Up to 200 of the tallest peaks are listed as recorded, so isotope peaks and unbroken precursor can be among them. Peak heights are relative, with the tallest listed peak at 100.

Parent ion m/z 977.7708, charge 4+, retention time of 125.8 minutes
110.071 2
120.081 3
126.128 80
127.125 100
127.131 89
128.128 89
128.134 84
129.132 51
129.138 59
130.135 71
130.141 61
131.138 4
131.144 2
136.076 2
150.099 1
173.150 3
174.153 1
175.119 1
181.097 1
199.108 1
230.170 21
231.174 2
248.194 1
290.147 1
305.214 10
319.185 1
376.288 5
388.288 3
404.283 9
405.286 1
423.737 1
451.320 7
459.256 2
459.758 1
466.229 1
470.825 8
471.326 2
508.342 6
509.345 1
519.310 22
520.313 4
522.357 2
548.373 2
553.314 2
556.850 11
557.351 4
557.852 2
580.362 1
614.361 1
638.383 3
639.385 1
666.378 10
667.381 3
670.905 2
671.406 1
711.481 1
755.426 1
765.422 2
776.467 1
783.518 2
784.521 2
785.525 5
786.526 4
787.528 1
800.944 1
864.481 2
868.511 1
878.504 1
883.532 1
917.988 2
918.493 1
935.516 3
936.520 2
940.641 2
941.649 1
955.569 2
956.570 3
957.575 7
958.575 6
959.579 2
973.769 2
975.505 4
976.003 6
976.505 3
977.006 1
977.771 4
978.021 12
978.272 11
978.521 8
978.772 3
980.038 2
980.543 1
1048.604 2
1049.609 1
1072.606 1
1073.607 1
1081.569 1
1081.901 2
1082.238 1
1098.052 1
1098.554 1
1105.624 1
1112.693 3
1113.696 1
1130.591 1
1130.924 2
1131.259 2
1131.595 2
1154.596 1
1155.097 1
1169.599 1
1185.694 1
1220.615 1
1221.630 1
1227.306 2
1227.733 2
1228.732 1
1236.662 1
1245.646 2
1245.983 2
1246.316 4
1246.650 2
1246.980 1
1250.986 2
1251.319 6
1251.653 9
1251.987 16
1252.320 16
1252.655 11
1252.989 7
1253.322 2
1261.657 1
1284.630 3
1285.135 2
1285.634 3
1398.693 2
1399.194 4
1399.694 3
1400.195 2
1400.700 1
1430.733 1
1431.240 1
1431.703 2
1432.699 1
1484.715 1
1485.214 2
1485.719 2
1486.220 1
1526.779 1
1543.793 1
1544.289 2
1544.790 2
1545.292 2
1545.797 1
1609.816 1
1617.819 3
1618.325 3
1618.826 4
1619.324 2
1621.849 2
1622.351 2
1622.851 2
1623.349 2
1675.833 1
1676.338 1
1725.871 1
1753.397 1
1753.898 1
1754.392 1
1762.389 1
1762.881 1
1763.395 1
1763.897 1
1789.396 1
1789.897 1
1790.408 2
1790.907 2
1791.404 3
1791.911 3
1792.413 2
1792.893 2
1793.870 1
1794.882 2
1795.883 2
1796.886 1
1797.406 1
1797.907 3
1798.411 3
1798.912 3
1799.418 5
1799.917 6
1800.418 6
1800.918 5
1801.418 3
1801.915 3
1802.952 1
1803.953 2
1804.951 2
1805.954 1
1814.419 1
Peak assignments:
y1 +K(+304.21): 451.32
y2 +G: 508.34
y3 +K(+304.21): 940.64
y3²⁺: 470.83
y5 +GD: 1112.69
y5²⁺: 556.85
y6²⁺ +D: 614.36
y7²⁺ +I: 670.91
y9²⁺ +ME: 800.94
y13²⁺: 980.04
y21²⁺: 1430.73
y25²⁺: 1621.85
y25³⁺: 1081.57
y26³⁺ +F: 1130.59
b1 +(+304.21)-V: 404.28
b2 +D: 519.31
b3 +F: 666.38
b5 +PT: 864.48
b6 +A: 935.52
b7 +I: 1048.60
b8 +G: 1105.62
b9 +M: 1236.66
b14²⁺: 917.99
b15²⁺ +D: 975.51
b18²⁺ +GST: 1098.05
b19²⁺ +L: 1154.60
b21²⁺ +ME: 1284.63
b23²⁺ +ID: 1398.69
b25²⁺ +GD: 1484.72
a1: 376.29
a3: 638.38
precursor⁴⁺: 977.77
internal PT-H2O: 181.10
internal PT: 199.11
imm F: 120.08
whole tag: 305.21
reporter: 126.13
reporter: 127.13
reporter: 127.13
reporter: 128.13
reporter: 128.13
reporter: 129.13
reporter: 129.14
reporter: 130.14
reporter: 130.14
reporter: 131.14
reporter: 131.14
b1 13C: 405.29
y3²⁺ 13C: 471.33
y2 13C: 509.35
b2 13C: 520.31
y5²⁺ 13C: 557.35
y5²⁺ 13C2: 557.85
a3 13C: 639.39
b3 13C: 667.38
y7²⁺ 13C: 671.41
b14²⁺ 13C: 918.49
b6 13C: 936.52
y3 13C: 941.65
b15²⁺ 13C: 976.00
b15²⁺ 13C2: 976.51
b15²⁺ 13C3: 977.01
precursor⁴⁺ 13C: 978.02
precursor⁴⁺ 13C2: 978.27
precursor⁴⁺ 13C3: 978.52
y13²⁺ 13C: 980.54
b7 13C: 1049.61
y25³⁺ 13C: 1081.90
y25³⁺ 13C2: 1082.24
b18²⁺ 13C: 1098.55
y5 13C: 1113.70
y26³⁺ 13C: 1130.92
y26³⁺ 13C2: 1131.26
y26³⁺ 13C3: 1131.60
b19²⁺ 13C: 1155.10
b21²⁺ 13C: 1285.14
b21²⁺ 13C2: 1285.63
b23²⁺ 13C: 1399.19
b23²⁺ 13C2: 1399.69
b23²⁺ 13C3: 1400.20
y21²⁺ 13C: 1431.24
b25²⁺ 13C: 1485.21
b25²⁺ 13C2: 1485.72
b25²⁺ 13C3: 1486.22
y25²⁺ 13C: 1622.35
y25²⁺ 13C2: 1622.85
y25²⁺ 13C3: 1623.35
What it could be: {"(+304.21)-VDFPTAIGMVVERDDGSTLMEIDGDK(+304.21)GK(+304.21)": 0.99}
Modifications: a TMTpro tag on the N-terminus, a TMTpro tag on K26 and a TMTpro tag on K28 | Chemical formula: C151[13C]21H282N36[15N]6O55S2 | Calculated mass: 3907.0529 Da | Explained intensity: 76% | Bonds covered: 18 of 27 | Protein match: Actin-like protein 6A (ACTL6A, O96019) | Organism: Homo sapiens | Order not shown by the fragments: P4-T5, V10-D14, G16-T18, M20-E21, G24-D25

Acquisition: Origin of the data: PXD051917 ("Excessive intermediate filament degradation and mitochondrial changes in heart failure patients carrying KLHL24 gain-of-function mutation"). The sample was taken from Homo sapiens. The digestion used trypsin. Setup: Orbitrap Exploris 480, HCD.